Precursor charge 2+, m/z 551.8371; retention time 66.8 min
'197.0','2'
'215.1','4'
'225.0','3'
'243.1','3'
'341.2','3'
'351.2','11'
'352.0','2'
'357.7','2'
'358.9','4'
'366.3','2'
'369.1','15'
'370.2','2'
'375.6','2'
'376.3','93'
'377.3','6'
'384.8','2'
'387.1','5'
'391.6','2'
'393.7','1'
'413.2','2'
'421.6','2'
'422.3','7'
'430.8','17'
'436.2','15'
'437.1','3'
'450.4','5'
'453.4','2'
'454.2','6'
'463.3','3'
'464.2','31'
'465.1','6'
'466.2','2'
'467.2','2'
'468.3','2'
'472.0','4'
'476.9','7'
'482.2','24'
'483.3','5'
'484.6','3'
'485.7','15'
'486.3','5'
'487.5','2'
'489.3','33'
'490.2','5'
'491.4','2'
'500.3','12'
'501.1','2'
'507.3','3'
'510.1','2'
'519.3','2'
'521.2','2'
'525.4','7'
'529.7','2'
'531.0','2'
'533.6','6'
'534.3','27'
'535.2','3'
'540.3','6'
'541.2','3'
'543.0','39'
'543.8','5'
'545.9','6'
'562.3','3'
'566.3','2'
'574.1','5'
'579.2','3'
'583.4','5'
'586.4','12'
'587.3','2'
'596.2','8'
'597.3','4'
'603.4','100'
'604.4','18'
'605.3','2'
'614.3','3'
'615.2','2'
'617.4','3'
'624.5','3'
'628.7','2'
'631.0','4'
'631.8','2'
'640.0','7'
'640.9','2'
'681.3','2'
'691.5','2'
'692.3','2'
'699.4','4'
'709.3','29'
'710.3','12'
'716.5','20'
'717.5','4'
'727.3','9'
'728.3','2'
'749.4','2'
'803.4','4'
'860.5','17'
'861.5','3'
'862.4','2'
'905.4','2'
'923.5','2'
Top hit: EIGSINLK[TMT6plex], high, 99%
PTMs: a TMT 6/10/11-plex tag on K8 | Calculated mass: 1101.6597 Da | Mass error: -0.0 ppm | Share of listed intensity explained: 62% | From protein: Translocation protein SEC63 homolog (SEC63, Q9UGP8) | Residues: 280-287 | Taxon: Homo sapiens | Residues the ladder does not order: E1-I2
Matched peaks: 215.1 is a2; 225.0 is b2-H2O; 243.1 is b2; 369.1 is b4-H2O; 370.2 is b4-H2O iso1; 376.3 is y1; 377.3 is y1 iso1; 387.1 is b4; 430.8 is y6^2+; 482.2 is b5-H2O; 483.3 is b5-H2O iso1; 489.3 is y2; 490.2 is y2 iso1; 500.3 is b5; 501.1 is b5 iso1; 543.0 is p-H2O^2+; 586.4 is y3-NH3; 587.3 is y3-NH3 iso1; 596.2 is b6-H2O; 603.4 is y3; 604.4 is y3 iso1; 614.3 is b6; 709.3 is b7-H2O; 716.5 is y4; 717.5 is y4 iso1; 727.3 is b7; 728.3 is b7 iso1; 803.4 is y5; 860.5 is y6; 861.5 is y6 iso1

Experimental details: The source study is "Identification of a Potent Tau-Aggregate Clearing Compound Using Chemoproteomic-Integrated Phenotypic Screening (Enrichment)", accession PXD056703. The sample was obtained from Homo sapiens. enzyme=trypsin. MS/MS on Orbitrap Fusion Lumos, fragmentation by CID. Fragment m/z values are accurate only to about 0.5.